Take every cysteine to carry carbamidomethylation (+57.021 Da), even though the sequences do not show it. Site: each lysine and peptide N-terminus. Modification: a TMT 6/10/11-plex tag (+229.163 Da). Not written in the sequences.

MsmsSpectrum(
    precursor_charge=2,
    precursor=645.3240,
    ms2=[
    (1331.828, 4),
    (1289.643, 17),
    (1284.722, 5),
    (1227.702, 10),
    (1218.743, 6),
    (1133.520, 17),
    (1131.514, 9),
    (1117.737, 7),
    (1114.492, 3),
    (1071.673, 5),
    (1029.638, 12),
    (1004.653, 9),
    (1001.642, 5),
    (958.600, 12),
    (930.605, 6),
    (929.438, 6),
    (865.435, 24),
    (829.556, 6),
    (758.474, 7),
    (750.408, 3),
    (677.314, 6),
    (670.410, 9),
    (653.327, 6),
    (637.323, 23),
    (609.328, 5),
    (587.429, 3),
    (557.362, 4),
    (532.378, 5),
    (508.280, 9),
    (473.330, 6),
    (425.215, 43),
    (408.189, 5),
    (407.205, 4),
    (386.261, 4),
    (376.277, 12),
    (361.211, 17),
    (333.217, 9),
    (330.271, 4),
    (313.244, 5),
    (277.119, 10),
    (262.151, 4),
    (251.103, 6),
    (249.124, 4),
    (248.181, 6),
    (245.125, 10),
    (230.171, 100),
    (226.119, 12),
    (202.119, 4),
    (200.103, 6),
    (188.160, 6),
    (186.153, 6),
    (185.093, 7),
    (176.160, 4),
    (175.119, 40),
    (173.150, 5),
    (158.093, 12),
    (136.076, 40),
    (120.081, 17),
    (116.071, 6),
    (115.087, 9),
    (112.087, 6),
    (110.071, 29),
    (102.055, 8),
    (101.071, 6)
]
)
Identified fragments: 230.171 is cleaved tag, 425.215 is y3, 175.119 is y1, 136.076 is Y immonium, 865.435 is b5, 637.323 is b3, 120.081 is F immonium, 1289.643 is p, 361.211 is b1, 158.093 is y1-NH3, 245.125 is y2-NH3, 508.280 is b2, 333.217 is a1, 102.055 is E immonium, 112.087 is R-NH3 immonium, 929.438 is y7, 653.327 is y5, 609.328 is a3, 408.189 is y3-NH3, 262.151 is y2, 407.205 is y3-H2O, 750.408 is b4
Peptide: MFEIDYSR
Confidence: 0.99
Modified residues: only the fixed ones
Formula: C55[13C]4H89N12[15N]O17S
Monoisotopic mass: 1288.6325 Da
Mass error: +0.8 ppm
Bonds covered: 7 of 7
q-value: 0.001
Protein's organism: Homo sapiens

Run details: Sampled organism(s): Homo sapiens. Sample details: strain: iPSC line with NKX2-1 GFP and SFTPC tdTomato reporters; material: iPSC-derived alveolar epithelial type 2 cells; genotype: doxycycline-inducible KRAS G12D in AAVS1; extract: whole proteome; tmt mix: doxycycline vs vehicle. Proteolysis: trypsin. The peptides were measured on Q Exactive HF-X. The peak lists were processed by MaxQuant, which moves fragments of known charge to their 1+ m/z.